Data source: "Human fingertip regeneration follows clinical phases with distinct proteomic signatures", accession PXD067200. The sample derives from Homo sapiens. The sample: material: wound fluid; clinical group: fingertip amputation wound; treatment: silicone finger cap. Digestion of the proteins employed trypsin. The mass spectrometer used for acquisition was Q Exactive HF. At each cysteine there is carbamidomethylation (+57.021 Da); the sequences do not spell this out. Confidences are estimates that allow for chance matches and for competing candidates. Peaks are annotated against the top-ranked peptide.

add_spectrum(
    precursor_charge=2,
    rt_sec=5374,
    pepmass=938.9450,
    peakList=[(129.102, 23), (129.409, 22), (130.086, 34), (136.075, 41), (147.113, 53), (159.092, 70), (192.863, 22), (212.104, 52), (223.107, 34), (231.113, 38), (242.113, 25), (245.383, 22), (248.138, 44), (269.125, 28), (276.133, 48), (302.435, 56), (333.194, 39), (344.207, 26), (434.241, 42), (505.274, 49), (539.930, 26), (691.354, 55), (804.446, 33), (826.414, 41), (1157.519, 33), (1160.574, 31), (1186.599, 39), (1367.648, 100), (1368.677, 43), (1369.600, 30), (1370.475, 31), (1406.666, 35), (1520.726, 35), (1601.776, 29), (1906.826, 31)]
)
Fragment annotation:
y1: 147.113
y2: 333.194
y3: 434.241
y4: 505.274
y5: 691.354
y6: 804.446
y10: 1186.599
y12: 1406.666
y13: 1520.726
y1-H2O: 129.102
y1-NH3: 130.086
b3-H2O: 242.113
internal PN: 212.104
internal PNG: 269.125
imm(Y): 136.075
imm(W): 159.092
Proposed sequence: ASTPNGYDN(-17.03)GIIWATWK 0.70